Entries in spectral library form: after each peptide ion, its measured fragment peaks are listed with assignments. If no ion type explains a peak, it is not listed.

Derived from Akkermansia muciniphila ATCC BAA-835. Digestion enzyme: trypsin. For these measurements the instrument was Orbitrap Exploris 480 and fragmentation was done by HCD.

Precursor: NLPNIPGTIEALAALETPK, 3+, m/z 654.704
mz=102.055 | int=0.12 | label=imm. E
mz=129.102 | int=0.11 | label=y1-18
mz=157.133 | int=0.12 | label=internal-AL-28
mz=185.128 | int=0.08 | label=internal-AL
mz=200.139 | int=1.00 | label=a2
mz=212.103 | int=0.56 | label=internal-PN
mz=228.134 | int=0.32 | label=b2
mz=244.165 | int=0.41 | label=y2
mz=297.192 | int=0.11 | label=a3
mz=325.187 | int=0.53 | label=b3
mz=345.214 | int=0.28 | label=y3
mz=439.227 | int=0.08 | label=b4
mz=456.244 | int=0.08 | label=y4-18
mz=474.257 | int=0.13 | label=y4
mz=498.254 | int=0.26 | label=internal-PGTIE
mz=524.322 | int=0.08 | label=a5
mz=552.313 | int=0.33 | label=b5
mz=569.291 | int=0.19 | label=internal-PGTIEA
mz=580.307 | int=0.13 | label=internal-PNIPGT
mz=587.337 | int=0.26 | label=y5
mz=658.376 | int=0.58 | label=y6
mz=705.895 | int=0.13 | label=y14^2+
mz=706.396 | int=0.14 | label=y14^2+ isotope
mz=729.413 | int=0.81 | label=y7
mz=807.437 | int=0.14 | label=b8
mz=842.498 | int=0.32 | label=y8
mz=913.535 | int=0.30 | label=y9
mz=1042.578 | int=0.27 | label=y10
mz=1120.599 | int=0.12 | label=b11
mz=1410.787 | int=0.25 | label=y14
Match probability: 99%

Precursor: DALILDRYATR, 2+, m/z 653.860
mz=157.133 | int=0.19 | label=internal-AL-28
mz=158.092 | int=0.04 | label=y1-17
mz=159.076 | int=0.06 | label=a2
mz=175.119 | int=0.33 | label=y1
mz=185.129 | int=0.06 | label=internal-AL
mz=187.071 | int=0.14 | label=b2
mz=259.140 | int=0.04 | label=y2-17
mz=300.155 | int=0.40 | label=b3
mz=333.687 | int=0.79 | label=y5^2+
mz=347.203 | int=0.04 | label=y3
mz=413.241 | int=0.10 | label=b4
mz=504.285 | int=0.04 | label=y8^2+
mz=510.265 | int=0.08 | label=y4
mz=560.827 | int=0.06 | label=y9^2+
mz=596.345 | int=1.00 | label=y10^2+
mz=644.854 | int=0.17 | label=precursor-18^2+
mz=645.349 | int=0.29 | label=precursor-17^2+
mz=649.340 | int=0.06 | label=y5-17
mz=666.366 | int=0.07 | label=y5
mz=764.365 | int=0.20 | label=y6-17
mz=877.452 | int=0.49 | label=y7-17
mz=990.536 | int=0.24 | label=y8-17
mz=1031.555 | int=0.07 | label=b9
mz=1103.628 | int=0.05 | label=y9-17
mz=1104.610 | int=0.07 | label=a10
mz=1132.604 | int=0.16 | label=b10
Match probability: 99%

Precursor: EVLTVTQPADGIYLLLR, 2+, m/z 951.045
mz=101.071 | int=0.06 | label=imm. Q
mz=171.113 | int=0.05 | label=internal-GI
mz=175.118 | int=0.05 | label=y1
mz=187.144 | int=0.05 | label=internal-LT-28
mz=197.129 | int=0.04 | label=internal-LT-18
mz=201.123 | int=0.15 | label=a2
mz=215.138 | int=0.06 | label=internal-LT
mz=229.118 | int=0.18 | label=b2
mz=230.114 | int=0.05 | label=internal-TQ
mz=324.190 | int=0.05 | label=b3-18
mz=342.204 | int=0.07 | label=b3
mz=425.239 | int=0.29 | label=b4-18
mz=443.251 | int=0.10 | label=b4
mz=524.308 | int=0.16 | label=b5-18
mz=625.358 | int=0.06 | label=b6-18
mz=847.542 | int=0.20 | label=y7
mz=1130.656 | int=1.00 | label=y10
mz=1241.686 | int=0.06 | label=y11-17
mz=1258.708 | int=0.16 | label=y11
mz=1359.763 | int=0.42 | label=y12
mz=1458.831 | int=0.08 | label=y13
mz=1559.873 | int=0.05 | label=y14
mz=1560.882 | int=0.06 | label=y14 isotope
Match probability: 99%

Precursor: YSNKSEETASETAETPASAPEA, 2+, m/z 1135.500
mz=169.097 | int=0.03 | label=internal-PA
mz=199.107 | int=0.07 | label=internal-TP
mz=201.087 | int=0.05 | label=y2-18
mz=219.097 | int=0.04 | label=y2
mz=227.102 | int=0.23 | label=internal-PE
mz=238.118 | int=0.04 | label=internal-PAS-18
mz=256.129 | int=0.03 | label=internal-PAS
mz=298.139 | int=0.06 | label=y3-18
mz=316.150 | int=1.00 | label=y3
mz=327.166 | int=0.07 | label=internal-PASA
mz=387.187 | int=0.13 | label=y4
mz=474.221 | int=0.03 | label=y5
mz=553.263 | int=0.03 | label=internal-PASAPE
mz=624.305 | int=0.02 | label=y7-18
mz=642.309 | int=0.35 | label=y7
mz=709.318 | int=0.03 | label=b6
mz=743.355 | int=0.10 | label=y8
mz=805.841 | int=0.03 | label=b15-18^2+
mz=814.855 | int=0.04 | label=b15^2+
mz=838.357 | int=0.06 | label=b7
mz=939.404 | int=0.04 | label=b8
mz=968.918 | int=0.03 | label=b19-18^2+
mz=992.428 | int=0.02 | label=b9-18
mz=1010.442 | int=0.07 | label=b9
mz=1097.474 | int=0.04 | label=b10
mz=1226.520 | int=0.06 | label=b11
mz=1327.569 | int=0.04 | label=b12
mz=1398.613 | int=0.03 | label=b13
mz=1527.640 | int=0.08 | label=b14
mz=1610.681 | int=0.05 | label=b15-18
mz=1611.661 | int=0.03 | label=b15-17
mz=1628.698 | int=0.12 | label=b15
mz=1936.833 | int=0.03 | label=b19-18
mz=1954.852 | int=0.06 | label=b19
Match probability: 99%